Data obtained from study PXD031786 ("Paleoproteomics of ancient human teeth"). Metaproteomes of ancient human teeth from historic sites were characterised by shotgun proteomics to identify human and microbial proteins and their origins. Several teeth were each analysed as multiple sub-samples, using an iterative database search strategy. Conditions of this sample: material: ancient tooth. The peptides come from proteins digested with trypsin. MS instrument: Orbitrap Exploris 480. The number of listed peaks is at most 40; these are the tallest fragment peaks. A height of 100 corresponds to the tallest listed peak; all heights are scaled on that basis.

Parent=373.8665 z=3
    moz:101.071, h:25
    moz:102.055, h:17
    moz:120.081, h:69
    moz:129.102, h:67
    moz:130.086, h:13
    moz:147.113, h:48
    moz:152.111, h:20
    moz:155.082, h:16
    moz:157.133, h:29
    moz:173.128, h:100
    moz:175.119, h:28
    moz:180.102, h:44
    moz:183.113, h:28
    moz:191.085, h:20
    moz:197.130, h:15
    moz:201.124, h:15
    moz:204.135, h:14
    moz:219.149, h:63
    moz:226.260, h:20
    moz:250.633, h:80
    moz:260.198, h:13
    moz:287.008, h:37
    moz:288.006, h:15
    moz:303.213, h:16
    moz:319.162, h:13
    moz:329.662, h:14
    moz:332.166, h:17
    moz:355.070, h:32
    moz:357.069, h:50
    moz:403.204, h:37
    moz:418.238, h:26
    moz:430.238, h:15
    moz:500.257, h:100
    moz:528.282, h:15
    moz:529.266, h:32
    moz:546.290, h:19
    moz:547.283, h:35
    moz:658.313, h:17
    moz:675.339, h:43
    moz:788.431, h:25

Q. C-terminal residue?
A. K, lysine.

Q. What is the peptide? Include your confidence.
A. LM[Oxidation]ALQEDRK (99%)

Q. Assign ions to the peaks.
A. 147.113 -> y1; 303.213 -> y2; 152.111 -> y2++; 418.238 -> y3; 547.283 -> y4; 675.339 -> y5; 788.431 -> y6; 430.238 -> y7++; 332.166 -> b3; 129.102 -> y1-H2O; 130.086 -> y1-NH3; 529.266 -> y4-H2O; 658.313 -> y5-NH3; 329.662 -> y5-NH3++; 197.130 -> b2-CH4SO; 101.071 -> Q immonium; 102.055 -> E immonium

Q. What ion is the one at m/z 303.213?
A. m/z 303.213 = y2; the last 2 residues (RK), charge 1+.

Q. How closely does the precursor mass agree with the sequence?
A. theoretical_mz=373.8657; error=+2.0 ppm.

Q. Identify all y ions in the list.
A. y1, y2, y3, y4, y5, y6 and y7.

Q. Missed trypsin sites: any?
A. 1 altogether: after R8.